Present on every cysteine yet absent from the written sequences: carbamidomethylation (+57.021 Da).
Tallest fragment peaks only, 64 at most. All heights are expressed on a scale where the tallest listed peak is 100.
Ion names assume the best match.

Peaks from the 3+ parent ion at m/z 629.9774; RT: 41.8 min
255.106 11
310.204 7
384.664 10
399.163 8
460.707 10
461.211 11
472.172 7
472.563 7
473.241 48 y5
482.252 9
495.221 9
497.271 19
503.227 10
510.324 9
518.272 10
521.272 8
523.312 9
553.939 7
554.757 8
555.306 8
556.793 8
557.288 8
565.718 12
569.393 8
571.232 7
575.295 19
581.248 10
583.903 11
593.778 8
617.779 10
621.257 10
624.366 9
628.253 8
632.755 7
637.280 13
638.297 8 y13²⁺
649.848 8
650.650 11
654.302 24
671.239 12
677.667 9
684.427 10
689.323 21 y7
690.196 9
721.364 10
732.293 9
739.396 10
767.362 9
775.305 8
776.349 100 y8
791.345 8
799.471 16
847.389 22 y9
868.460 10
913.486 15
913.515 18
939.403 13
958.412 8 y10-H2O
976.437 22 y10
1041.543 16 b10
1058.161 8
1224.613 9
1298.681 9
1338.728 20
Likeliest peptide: LTLGEVGLEEASDTGSGPR
Match confidence: probable
Modifications: none
Formula: C78H130N22O32
Monoisotopic mass: 1886.9222 Da
Backbone bonds with an ion: 6 of 18
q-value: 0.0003
Species: Mus musculus
Neutral mass: 1886.910 Da
Residues whose order the peaks leave open: L1-V6, G7-E9, D13-T14, G15-R19

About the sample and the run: Sampled organism(s): Mus musculus. The study asks how altered mechanical forces after unilateral pneumonectomy spatially control blood vessel formation during mouse lung regrowth. Extracellular matrix was isolated from proximal and peripheral lung regions of sham-operated and pneumonectomy-treated mice (three each) and profiled by proteomics. Experimental condition: strain: C57BL/6; material: lung; extract: extracellular matrix. Cleavage enzyme: trypsin. Which instrument? Q Exactive HF.